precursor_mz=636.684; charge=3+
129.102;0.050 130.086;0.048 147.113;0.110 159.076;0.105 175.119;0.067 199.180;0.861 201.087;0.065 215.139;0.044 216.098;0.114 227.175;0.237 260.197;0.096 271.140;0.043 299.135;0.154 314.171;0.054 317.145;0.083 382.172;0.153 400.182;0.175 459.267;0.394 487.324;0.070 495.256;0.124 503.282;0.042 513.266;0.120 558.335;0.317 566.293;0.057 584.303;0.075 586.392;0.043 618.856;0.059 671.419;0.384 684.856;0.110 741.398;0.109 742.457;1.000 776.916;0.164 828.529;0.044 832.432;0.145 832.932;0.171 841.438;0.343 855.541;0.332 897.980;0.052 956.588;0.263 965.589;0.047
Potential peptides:
* LIEALC[Carbamidomethyl]NEHK[GG]VNLIK: 99%
Modified residues: carbamidomethylation on C6 and a diglycine remnant of ubiquitin on K10; Chemical formula: C83H142N24O25S; Matched intensity: 40%; Backbone bonds with an ion: 11 of 14
Ion assignments:
129.102	y1-H2O
130.086	y1-NH3
147.113	y1
199.180	a2
227.175	b2
260.197	y2
314.171	IEA internal
487.324	y4
586.392	y5
684.856	y10 2+
741.398	y11 2+
776.916	y12 2+
828.529	y6
832.432	y13-H2O 2+
832.932	y13-NH3 2+
841.438	y13 2+
897.980	y14 2+
965.589	y7
Probably co-isolated: TGGTTIALVGQVR, 2+, precursor 636.87. Ions: b2 159.076, y1 175.119, b3 216.098, b4 317.145, y4 459.267, y5 558.335, y6 671.419, y7 742.457, y8 855.541, y9 956.588

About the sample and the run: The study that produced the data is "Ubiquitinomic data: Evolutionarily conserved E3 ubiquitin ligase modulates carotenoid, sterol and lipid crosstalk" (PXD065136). Taxonomy: Phaffia rhodozyma. Recorded for this sample: strain: CBS 6938; material: cells; time: 12 h culture; extract: K-ε-GG ubiquitin remnant peptide enrichment. The proteins underwent trypsin digestion. MS2 spectra: HCD, acquired on Q Exactive HF-X.